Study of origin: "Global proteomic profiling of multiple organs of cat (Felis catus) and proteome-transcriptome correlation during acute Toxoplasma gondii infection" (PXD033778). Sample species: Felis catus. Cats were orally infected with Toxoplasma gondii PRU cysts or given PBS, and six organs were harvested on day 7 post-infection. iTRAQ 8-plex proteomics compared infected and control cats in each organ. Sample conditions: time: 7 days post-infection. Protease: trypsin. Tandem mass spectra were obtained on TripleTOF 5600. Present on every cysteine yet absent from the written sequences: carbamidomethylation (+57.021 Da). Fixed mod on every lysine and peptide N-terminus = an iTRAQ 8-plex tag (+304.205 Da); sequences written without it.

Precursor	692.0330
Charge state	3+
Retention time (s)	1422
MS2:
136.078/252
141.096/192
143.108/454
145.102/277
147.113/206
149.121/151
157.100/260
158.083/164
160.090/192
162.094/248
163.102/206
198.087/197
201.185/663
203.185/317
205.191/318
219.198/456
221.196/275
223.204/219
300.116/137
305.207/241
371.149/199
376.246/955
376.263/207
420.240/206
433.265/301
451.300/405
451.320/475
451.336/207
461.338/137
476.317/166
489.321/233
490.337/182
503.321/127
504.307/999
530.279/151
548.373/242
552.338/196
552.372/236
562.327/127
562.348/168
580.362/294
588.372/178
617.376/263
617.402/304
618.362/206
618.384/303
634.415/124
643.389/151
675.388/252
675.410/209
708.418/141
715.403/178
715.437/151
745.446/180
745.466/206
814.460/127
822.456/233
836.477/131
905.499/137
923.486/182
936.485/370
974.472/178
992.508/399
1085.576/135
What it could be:
1) AIEGFNQSSQQEK (99%)
Modified residues: only the fixed ones; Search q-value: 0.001; From protein: UDP-N-acetylglucosamine pyrophosphorylase 1 (UAP1, A0ABI7X729); Organism: Felis catus
Fragment matches:
y1: 451.320
y2: 580.362
y3: 708.418
y4: 836.477
b1: 376.246
b3: 618.384
b4: 675.388
b5: 822.456
y2-H2O: 562.348
y5-H2O: 905.499
a2: 461.338